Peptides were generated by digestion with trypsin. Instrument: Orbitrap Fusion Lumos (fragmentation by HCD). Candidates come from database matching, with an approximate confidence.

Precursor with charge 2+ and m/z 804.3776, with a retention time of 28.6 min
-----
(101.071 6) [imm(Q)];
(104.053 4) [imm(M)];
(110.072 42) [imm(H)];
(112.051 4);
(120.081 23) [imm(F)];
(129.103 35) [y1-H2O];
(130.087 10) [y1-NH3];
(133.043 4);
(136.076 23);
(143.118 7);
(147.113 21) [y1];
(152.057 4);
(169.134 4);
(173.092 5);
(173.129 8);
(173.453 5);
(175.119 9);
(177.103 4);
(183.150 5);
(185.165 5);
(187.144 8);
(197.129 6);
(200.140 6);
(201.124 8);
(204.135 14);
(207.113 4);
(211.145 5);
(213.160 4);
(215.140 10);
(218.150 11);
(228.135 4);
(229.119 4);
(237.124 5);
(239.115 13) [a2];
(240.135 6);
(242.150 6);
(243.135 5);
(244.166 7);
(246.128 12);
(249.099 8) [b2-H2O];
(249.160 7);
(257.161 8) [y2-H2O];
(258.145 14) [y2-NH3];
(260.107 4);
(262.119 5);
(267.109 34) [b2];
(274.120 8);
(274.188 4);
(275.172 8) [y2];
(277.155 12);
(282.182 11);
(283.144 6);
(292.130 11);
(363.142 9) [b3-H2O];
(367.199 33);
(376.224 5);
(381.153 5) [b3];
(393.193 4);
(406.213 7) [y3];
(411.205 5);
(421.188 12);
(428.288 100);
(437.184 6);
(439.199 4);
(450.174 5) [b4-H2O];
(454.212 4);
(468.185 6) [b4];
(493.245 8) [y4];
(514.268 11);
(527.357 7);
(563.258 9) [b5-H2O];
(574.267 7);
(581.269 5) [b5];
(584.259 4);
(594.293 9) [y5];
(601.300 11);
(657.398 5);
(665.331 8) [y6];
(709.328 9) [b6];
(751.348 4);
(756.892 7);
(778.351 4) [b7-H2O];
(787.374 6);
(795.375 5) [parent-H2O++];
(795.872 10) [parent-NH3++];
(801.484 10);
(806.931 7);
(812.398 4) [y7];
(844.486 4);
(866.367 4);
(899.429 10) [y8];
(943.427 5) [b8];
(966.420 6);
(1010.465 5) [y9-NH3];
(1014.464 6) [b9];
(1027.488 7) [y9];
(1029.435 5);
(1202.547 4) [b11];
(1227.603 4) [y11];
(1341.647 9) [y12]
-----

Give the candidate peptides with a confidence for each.
- HENSIQSFATSMQK	very strong

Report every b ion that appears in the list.
b2, b3, b4, b5, b6, b8, b9 and b11.

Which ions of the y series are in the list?
y1, y2, y3, y4, y5, y6, y7, y8, y9, y11 and y12.